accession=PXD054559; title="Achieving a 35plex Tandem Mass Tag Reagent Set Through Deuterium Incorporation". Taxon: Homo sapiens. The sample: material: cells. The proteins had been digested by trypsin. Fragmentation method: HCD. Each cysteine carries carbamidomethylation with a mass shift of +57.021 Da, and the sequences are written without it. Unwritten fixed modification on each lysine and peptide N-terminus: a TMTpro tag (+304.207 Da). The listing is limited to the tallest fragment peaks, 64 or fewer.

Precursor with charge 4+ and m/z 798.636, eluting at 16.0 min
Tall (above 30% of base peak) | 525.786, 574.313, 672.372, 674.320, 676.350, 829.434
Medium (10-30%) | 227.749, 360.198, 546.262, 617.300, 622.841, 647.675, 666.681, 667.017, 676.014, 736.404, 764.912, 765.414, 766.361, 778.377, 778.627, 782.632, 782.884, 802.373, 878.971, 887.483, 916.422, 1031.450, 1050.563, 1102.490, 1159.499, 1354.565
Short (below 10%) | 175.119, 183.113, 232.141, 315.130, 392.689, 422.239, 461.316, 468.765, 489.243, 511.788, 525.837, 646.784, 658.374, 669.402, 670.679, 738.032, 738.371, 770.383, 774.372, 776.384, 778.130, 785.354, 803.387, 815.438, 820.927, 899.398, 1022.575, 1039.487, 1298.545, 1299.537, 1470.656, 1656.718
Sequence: RPQYSNPPVQGEVM[Oxidation]EGADNQGAGEQGR (very high)
Mods: oxidation on M14
Formula: C125[13C]7H208N40[15N]2O48S
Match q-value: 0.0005
Taxon: Homo sapiens
Measured neutral mass: 3190.515 Da
Order not shown by the fragments: P2-S5, M14-E15
Assignments: 175.119 (y1) | 232.141 (y2) | 315.130 (QGE internal) | 360.198 (y3) | 392.689 (y8-H2O²⁺) | 422.239 (PPVQ internal) | 461.316 (b1) | 468.765 (b5²⁺) | 489.243 (y4) | 525.786 (b6²⁺) | 546.262 (y5) | 574.313 (b7²⁺) | 617.300 (y6) | 622.841 (b8²⁺) | 669.402 (b3-NH3) | 672.372 (b9²⁺) | 674.320 (y7) | 736.404 (b10²⁺) | 764.912 (b11²⁺) | 765.414 (b11²⁺ M+1) | 782.632 (precursor-CH4SO⁴⁺) | 782.884 (precursor-CH4SO⁴⁺ M+1) | 785.354 (y8-NH3) | 802.373 (y8) | 820.927 (b12-NH3²⁺) | 829.434 (b12²⁺) | 878.971 (b13²⁺) | 899.398 (y9-NH3) | 916.422 (y9) | 1022.575 (a6) | 1031.450 (y10) | 1050.563 (b6) | 1102.490 (y11) | 1159.499 (y12) | 1470.656 (y15-CH4SO) | 1656.718 (y17-CH4SO)